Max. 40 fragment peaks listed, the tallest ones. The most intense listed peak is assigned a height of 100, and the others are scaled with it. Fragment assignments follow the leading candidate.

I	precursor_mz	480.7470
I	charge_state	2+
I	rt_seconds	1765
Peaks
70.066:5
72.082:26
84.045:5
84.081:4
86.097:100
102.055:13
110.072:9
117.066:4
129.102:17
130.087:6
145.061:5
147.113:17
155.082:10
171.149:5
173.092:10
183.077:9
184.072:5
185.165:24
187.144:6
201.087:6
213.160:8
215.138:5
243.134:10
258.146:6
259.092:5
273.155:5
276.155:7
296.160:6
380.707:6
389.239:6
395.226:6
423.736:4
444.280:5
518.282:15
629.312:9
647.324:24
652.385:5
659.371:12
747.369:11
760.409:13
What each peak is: 84.05 -> E-H2O immonium, 84.08 -> K-NH3 immonium, 86.10 -> L/I immonium, 102.06 -> a1, 129.10 -> y1-H2O, 130.09 -> y1-NH3, 147.11 -> y1, 173.09 -> a2, 183.08 -> b2-H2O, 201.09 -> b2, 215.14 -> internal LE-CO, 243.13 -> internal LE, 258.15 -> y2-H2O, 259.09 -> internal EE, 276.16 -> y2, 296.16 -> b3-H2O, 380.71 -> y6^2, 389.24 -> y3, 518.28 -> y4, 629.31 -> y5-H2O, 647.32 -> y5, 760.41 -> y6
Rank 1: EALEELEK (confident)
Modified residues: none; Error: -1.8 ppm; Matched intensity: 66%; Backbone bonds with an ion: 6 of 7; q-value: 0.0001; From protein: Glutamine synthetase (Pden_4462, A1BAI2); Taxon: Paracoccus denitrificans; Observed mass: 959.479 Da

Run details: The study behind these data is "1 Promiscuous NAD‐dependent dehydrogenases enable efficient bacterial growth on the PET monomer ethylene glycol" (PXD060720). Taxonomy: Paracoccus denitrificans SD1. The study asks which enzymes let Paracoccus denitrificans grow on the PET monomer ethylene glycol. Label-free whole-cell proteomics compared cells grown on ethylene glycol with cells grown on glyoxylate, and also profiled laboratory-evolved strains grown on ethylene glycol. Experimental condition: material: cells. Cleavage enzyme: trypsin. Fragmentation was carried out by HCD, with Orbitrap Exploris 480 as the instrument.